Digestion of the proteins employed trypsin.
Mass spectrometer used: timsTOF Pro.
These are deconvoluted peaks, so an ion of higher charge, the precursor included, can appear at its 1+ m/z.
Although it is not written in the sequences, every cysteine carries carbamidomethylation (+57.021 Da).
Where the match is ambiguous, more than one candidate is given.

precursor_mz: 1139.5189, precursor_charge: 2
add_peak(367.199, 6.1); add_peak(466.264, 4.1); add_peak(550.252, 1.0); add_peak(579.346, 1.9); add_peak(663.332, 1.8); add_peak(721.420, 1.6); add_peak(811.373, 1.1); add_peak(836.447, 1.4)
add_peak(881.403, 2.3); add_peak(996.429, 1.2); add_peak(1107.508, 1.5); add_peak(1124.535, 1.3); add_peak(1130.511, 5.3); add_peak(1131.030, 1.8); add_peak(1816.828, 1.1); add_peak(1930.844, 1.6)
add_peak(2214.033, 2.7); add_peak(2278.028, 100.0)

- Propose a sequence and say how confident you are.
  AYIDSLM[Oxidation]ADGTCQDAAIVGYK
Probability: 0.99

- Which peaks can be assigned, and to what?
  367.199 = y3, 466.264 = y4, 550.252 = b5, 579.346 = y5, 663.332 = b6, 721.420 = y7, 836.447 = y8, 881.403 = b8, 996.429 = b9, 1107.508 = y10-NH3, 1124.535 = y10, 1130.511 = parent-H2O²⁺, 1930.844 = y18, 2278.028 = parent

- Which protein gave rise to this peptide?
  Profilin-1 (Pfn1, P62962), residues 6 to 26.